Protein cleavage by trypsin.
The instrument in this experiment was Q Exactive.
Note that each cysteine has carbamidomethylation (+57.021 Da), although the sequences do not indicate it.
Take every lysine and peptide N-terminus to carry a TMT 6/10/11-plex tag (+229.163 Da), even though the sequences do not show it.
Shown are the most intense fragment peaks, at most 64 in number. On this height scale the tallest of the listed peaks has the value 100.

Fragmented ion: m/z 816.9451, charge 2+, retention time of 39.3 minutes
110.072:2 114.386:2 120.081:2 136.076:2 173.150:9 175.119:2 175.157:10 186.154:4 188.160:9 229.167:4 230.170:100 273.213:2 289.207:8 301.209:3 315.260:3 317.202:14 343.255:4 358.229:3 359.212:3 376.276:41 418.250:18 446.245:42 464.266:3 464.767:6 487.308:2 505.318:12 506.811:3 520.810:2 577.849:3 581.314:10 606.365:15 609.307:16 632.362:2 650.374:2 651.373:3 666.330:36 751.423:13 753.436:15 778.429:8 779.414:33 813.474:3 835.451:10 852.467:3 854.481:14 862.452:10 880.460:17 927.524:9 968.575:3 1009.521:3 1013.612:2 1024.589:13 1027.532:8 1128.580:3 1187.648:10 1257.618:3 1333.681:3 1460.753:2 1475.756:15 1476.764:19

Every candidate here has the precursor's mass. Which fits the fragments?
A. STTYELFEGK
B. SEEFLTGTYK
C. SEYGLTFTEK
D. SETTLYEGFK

C, peptide SEYGLTFTEK. Matched ions (b and y): 4 for A, 6 for B, 16 for C and 5 for D.

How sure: 99%
Ion assignments: [(120.08, "imm. F"), (136.08, "imm. Y"), (230.17, "cleaved tag"), (289.21, "a1"), (317.20, "b1"), (376.28, "y1"), (418.25, "a2"), (446.25, "b2"), (487.31, "y2-H2O"), (505.32, "y2"), (581.31, "a3"), (606.37, "y3"), (609.31, "b3"), (666.33, "b4"), (751.42, "a5"), (753.44, "y4"), (779.41, "b5"), (852.47, "a6"), (854.48, "y5"), (862.45, "b6-H2O"), (880.46, "b6"), (1009.52, "b7-H2O"), (1024.59, "y7"), (1027.53, "b7"), (1128.58, "b8"), (1187.65, "y8"), (1257.62, "b9")]